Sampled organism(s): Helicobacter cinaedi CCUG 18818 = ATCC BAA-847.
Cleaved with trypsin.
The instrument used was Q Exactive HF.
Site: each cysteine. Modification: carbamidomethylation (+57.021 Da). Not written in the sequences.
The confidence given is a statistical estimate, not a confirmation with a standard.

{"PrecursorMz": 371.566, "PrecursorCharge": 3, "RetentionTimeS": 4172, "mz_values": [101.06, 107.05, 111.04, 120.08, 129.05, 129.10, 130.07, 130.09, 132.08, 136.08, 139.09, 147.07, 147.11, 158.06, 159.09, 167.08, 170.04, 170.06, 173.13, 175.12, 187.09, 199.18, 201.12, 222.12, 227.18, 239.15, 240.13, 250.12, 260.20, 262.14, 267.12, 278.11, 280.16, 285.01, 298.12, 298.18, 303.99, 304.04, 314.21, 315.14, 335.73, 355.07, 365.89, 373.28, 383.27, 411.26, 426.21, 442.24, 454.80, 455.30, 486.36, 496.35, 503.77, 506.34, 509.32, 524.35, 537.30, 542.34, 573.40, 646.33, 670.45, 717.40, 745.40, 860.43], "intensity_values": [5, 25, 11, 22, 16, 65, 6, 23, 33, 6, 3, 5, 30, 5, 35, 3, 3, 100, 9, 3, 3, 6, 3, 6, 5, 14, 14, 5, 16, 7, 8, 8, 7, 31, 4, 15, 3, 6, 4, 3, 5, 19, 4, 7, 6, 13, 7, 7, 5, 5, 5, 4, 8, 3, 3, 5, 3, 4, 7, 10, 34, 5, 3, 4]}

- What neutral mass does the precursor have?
  Result 1111.676 Da; calc: (m/z − 1.00728) × 3.

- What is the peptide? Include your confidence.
  WQKPSLLLK - very strong

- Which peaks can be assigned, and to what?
  y1 (147.11), y2 (260.20), y3 (373.28), y4 (486.36), y5 (573.40), y6 (670.45), y6 2+ (335.73), b2 (315.14), b3 2+ (222.12), y1-H2O (129.10), y1-NH3 (130.09), y8-H2O 2+ (454.80), y8-NH3 2+ (455.30), b2-NH3 (298.12), b3-NH3 (426.21), b4-NH3 2+ (262.14), precursor-NH3 3+ (365.89), internal PSL-H2O (280.16), internal PSL (298.18), internal SLL (314.21), internal PSLL (411.26), internal PSLLL (524.35), imm. W (159.09)